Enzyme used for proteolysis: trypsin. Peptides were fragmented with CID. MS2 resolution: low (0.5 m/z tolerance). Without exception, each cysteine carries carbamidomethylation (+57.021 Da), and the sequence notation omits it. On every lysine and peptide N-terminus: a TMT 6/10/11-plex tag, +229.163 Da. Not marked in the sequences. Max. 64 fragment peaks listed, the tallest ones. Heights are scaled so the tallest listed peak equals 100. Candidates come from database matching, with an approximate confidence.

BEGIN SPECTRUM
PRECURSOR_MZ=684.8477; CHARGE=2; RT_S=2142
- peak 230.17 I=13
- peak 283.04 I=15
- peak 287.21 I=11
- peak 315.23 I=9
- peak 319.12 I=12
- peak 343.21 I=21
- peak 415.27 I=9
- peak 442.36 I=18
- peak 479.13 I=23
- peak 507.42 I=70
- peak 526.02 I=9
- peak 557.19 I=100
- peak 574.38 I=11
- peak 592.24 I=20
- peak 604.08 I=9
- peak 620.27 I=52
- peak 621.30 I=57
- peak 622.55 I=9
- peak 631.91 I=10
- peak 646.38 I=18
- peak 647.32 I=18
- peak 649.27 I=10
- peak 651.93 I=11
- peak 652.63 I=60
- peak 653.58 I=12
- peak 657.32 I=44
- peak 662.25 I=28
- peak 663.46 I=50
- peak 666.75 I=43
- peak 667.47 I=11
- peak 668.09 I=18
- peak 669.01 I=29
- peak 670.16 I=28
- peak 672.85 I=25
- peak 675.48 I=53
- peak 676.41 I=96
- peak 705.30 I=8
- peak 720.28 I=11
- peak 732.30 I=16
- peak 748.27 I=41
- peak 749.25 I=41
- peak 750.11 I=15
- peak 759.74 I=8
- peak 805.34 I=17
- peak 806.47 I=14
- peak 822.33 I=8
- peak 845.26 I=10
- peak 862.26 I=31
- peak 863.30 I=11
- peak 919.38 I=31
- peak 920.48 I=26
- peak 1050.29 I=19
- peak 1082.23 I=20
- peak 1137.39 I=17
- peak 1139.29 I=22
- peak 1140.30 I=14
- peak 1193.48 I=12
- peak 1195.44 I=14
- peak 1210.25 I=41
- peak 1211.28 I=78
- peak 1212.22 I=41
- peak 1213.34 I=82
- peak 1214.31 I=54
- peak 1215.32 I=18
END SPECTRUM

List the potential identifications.
GGYLQGNMSGR
Chance of being right: 0.99

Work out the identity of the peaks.
b3	507.42
y6	621.30
prec-H2O++	675.48
b4	620.27
b5	748.27
y7	749.25
b7	919.38
y8	862.26
a3	479.13
y10	1082.23
a4	592.24
b8	1050.29
b9	1137.39
b6	805.34
y7-NH3	732.30
y7 M+1	750.11
y3	319.12
y8 M+1	863.30
b1	287.21
y8-NH3	845.26
y6-NH3	604.08

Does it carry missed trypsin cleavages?
There are none.

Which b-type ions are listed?
b1, b3, b4, b5, b6, b7, b8 and b9.

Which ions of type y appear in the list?
y3, y6, y7, y8 and y10.